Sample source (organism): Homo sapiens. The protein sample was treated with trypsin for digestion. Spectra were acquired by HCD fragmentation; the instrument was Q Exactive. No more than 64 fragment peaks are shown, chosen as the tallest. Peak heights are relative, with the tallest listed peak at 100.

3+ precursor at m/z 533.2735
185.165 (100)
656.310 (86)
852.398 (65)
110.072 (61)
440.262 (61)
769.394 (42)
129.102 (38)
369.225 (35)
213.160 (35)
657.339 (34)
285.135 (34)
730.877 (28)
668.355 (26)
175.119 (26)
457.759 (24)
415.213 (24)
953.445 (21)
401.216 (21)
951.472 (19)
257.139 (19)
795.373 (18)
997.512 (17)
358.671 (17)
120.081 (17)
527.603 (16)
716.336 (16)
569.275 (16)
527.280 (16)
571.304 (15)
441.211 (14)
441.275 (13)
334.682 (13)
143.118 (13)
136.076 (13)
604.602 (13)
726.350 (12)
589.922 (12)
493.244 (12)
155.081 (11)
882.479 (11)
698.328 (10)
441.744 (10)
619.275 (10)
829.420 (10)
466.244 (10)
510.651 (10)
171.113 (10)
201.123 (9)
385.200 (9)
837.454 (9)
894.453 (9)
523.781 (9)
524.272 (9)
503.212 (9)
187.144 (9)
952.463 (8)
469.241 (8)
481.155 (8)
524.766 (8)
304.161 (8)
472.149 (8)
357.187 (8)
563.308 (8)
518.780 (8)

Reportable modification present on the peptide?
Negative.

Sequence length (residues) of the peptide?
13 residues in total.

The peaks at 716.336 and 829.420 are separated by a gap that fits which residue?
The distance between the peaks is 113.084, which fits the residue mass of leucine or isoleucine (L/I), 113.084.

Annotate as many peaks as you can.
ion	m/z
y1	175.119
y2	304.161
y4	569.275
y5	656.310
y6	769.394
y6++	385.200
y7	882.479
y7++	441.744
y8	997.512
y9++	563.308
y11++	657.339
y12++	730.877
b2	285.135
b6	716.336
b6++	358.671
b7	829.420
b7++	415.213
b6-H2O	698.328
a2	257.139
prec-NH3+++	527.603
int. LS	201.123
int. LSQH	466.244
immonium H	110.072
immonium F	120.081

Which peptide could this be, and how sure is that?
HFSTKDILSQHER - 0.99

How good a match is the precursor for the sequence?
Theory gives m/z 533.2742; the error is then -1.4 ppm.